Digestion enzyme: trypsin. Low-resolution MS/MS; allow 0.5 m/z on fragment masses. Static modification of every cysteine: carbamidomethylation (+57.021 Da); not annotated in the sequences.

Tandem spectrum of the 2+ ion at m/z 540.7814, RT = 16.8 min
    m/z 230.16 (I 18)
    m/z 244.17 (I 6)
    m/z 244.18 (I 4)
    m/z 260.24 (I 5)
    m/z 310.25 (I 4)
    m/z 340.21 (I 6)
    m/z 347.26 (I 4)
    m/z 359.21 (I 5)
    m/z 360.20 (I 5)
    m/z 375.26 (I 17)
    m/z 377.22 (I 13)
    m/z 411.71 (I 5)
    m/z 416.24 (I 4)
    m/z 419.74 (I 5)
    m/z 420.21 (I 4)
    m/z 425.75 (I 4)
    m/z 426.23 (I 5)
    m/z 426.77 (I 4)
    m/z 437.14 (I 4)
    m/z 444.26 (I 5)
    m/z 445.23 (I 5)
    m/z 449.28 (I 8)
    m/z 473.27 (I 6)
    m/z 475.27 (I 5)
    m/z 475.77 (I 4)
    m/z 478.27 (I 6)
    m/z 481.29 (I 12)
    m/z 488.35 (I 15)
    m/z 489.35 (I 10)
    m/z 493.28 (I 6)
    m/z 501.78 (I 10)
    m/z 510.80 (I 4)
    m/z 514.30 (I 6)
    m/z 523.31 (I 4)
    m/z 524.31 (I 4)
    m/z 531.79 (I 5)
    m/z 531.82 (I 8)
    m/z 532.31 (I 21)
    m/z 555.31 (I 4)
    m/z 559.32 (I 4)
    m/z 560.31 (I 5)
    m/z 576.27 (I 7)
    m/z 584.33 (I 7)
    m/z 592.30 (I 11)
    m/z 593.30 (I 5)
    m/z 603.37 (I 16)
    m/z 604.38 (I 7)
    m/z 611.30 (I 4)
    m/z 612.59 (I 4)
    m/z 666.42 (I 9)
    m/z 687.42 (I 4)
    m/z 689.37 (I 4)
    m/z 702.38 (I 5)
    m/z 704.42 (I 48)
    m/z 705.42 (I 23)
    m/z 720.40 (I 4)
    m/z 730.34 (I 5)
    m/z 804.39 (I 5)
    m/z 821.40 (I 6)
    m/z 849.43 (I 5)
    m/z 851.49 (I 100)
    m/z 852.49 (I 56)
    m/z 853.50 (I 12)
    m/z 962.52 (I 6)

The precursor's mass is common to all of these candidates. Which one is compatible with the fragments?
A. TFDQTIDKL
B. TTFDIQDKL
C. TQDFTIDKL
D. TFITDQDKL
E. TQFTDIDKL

Option E. b and y ions with a match: 9 for A, 4 for B, 10 for C, 6 for D and 14 for E.

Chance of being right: 0.99
What each peak is: 851.49 -> y7, 852.49 -> y7 iso1, 704.42 -> y6, 705.42 -> y6 iso1, 230.16 -> b2, 375.26 -> y3, 603.37 -> y5, 488.35 -> y4, 377.22 -> b3, 481.29 -> y8-H2O²⁺, 531.82 -> p-H2O²⁺, 604.38 -> y5 iso1, 576.27 -> b5-NH3, 821.40 -> b7, 478.27 -> b4, 962.52 -> y8-NH3, 593.30 -> b5, 804.39 -> b7-NH3, 359.21 -> b3-H2O, 260.24 -> y2, 689.37 -> b6-NH3, 687.42 -> y6-NH3